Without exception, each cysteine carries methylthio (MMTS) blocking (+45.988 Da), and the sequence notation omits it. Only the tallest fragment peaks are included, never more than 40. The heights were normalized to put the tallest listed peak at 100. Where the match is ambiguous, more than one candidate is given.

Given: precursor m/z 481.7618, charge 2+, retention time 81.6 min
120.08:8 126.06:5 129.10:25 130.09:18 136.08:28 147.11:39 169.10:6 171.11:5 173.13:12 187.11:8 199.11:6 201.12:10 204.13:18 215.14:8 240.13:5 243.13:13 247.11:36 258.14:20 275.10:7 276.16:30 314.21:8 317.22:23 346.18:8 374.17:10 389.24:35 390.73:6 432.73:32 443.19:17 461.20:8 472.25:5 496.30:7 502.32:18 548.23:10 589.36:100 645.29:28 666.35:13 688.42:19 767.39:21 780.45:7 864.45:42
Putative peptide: (pyro)-QYVSIIEK [99%]
PTMs: cyclisation to pyroglutamate on the N-terminus
Mass error: -3.1 ppm
Cleavages seen: 6 of 7
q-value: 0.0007
From protein: Lanosterol 14-alpha demethylase (Cyp51a1, Q64654)
Residues whose order the peaks leave open: Q1-Y2
Fragment annotation: y(1)-H2O (129.10) | y(1)-NH3 (130.09) | Imm-Y (136.08) | y(1) (147.11) | VS-H2O internal (169.10) | SI-CO internal (173.13) | VS internal (187.11) | SI internal (201.12) | IE-CO internal (215.14) | IE internal (243.13) | a(2) (247.11) | y(2)-H2O (258.14) | b(2) (275.10) | y(2) (276.16) | SII internal (314.21) | a(3) (346.18) | b(3) (374.17) | y(3) (389.24) | b(4)-H2O (443.19) | b(4) (461.20) | y(4) (502.32) | y(5) (589.36) | y(6) (688.42)

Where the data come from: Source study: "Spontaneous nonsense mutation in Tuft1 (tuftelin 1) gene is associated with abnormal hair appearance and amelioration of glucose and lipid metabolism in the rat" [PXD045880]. Organism: Rattus norvegicus. The sample: strain: BXH6 recombinant inbred; material: liver; genotype: Tuft1 nonsense mutant. The proteins had been digested by trypsin. The measurements used Orbitrap Exploris 480 as the mass spectrometer and HCD for fragmentation.